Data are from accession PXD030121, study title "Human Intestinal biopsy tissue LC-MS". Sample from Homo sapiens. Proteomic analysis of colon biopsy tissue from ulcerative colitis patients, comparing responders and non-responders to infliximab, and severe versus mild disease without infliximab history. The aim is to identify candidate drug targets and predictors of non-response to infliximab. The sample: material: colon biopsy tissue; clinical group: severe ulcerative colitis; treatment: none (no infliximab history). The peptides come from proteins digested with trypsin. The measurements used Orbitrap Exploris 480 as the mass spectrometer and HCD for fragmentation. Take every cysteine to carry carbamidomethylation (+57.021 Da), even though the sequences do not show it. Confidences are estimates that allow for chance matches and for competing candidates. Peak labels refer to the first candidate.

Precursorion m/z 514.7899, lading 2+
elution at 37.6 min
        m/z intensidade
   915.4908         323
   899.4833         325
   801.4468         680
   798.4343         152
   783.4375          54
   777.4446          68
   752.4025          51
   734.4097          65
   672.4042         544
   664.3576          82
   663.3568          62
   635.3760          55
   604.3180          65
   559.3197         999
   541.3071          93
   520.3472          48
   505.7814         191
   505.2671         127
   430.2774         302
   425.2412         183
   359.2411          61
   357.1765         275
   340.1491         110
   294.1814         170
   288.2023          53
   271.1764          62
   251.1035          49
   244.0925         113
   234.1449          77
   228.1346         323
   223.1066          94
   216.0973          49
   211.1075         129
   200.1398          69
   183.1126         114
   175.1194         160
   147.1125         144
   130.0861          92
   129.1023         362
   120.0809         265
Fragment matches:
175.1194	y1 +R
288.2023	y2 +L
359.2411	y3 +A
430.2774	y4 +A
559.3197	y5 +E
672.4042	y6 +I
801.4468	y7 +E
915.4908	y8 +N
228.1346	b2 +LN
357.1765	b3 +E
271.1764	y2-NH3
541.3071	y5-H2O
783.4375	y7-H2O
211.1075	b2-NH3
340.1491	b3-NH3
200.1398	a2
505.7814	prec-H2O++
216.0973	NE-CO internal
244.0925	NE internal
Plausible peptides:
1. LNEIEAALR	0.99
PTMs: none | Intensity explained: 63% | Cleavages seen: 8 of 8 | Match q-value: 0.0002 | Protein match: [F-actin]-monooxygenase MICAL1 (MICAL1, Q8TDZ2) | Measured neutral mass: 1027.565 Da
Probable co-eluting peptide: KTYDLLFK, charge 2, m/z 514.29; its peaks: y1 147.1125, y2 294.1814, y4 520.3472, y5 635.3760, b6 734.4097, y6 798.4343, y7 899.4833